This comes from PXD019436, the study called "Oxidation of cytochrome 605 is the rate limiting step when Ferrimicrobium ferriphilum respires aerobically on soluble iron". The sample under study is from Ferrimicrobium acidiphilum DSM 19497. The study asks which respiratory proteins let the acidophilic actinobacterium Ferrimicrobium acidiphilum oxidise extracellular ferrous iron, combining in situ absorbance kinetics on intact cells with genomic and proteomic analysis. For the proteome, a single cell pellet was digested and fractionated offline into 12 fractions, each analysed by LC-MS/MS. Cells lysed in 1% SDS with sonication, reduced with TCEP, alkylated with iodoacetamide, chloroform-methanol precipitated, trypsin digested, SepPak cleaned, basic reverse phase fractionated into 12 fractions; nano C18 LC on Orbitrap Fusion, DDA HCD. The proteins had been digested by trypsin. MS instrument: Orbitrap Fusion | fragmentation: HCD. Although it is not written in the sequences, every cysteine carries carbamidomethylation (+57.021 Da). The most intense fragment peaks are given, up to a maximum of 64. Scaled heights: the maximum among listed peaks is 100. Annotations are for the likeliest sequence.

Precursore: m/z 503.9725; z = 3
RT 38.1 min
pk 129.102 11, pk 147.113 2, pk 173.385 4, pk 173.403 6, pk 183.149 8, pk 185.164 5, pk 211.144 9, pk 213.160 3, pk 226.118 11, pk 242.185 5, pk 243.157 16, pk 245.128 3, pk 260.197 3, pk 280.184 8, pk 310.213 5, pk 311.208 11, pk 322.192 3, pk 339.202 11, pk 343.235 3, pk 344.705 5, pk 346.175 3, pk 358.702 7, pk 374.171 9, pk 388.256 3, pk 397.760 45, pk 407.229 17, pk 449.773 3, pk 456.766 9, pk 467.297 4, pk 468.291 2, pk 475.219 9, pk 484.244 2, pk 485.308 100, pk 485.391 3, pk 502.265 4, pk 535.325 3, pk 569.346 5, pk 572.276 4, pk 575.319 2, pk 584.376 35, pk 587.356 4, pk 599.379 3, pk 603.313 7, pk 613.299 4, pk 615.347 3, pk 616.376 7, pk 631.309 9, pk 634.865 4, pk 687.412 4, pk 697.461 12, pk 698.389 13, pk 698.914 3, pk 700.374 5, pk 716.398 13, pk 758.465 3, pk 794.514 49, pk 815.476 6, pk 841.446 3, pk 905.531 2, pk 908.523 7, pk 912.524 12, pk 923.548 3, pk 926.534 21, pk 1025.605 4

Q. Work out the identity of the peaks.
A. 147.113: y1; 260.197: y2; 388.256: y4; 485.308: y5; 243.157: y5++; 584.376: y6; 697.461: y7; 794.514: y8; 397.760: y8++; 923.548: y9; 634.865: y12++; 698.914: y13++; 242.185: b2; 343.235: b3; 587.356: b5; 716.398: b6; 358.702: b6++; 407.229: b7++; 926.534: b8; 1025.605: b9; 129.102: y1-H2O; 569.346: b5-H2O; 698.389: b6-H2O; 908.523: b8-H2O; 183.149: PL-CO internal; 185.164: LV-CO internal; 211.144: PL internal; 213.160: LV internal; 226.118: PGA internal; 245.128: PF internal; 310.213: PLV internal; 339.202: PGAI internal; 346.175: TPF internal; 374.171: PFE internal; 475.219: TPFE internal; 535.325: PLVPGA internal

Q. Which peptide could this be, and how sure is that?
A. IKTPFEPLVPGAIK (confidence 99%)

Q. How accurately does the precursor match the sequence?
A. Calculated m/z: 503.9728; error: -0.6 ppm.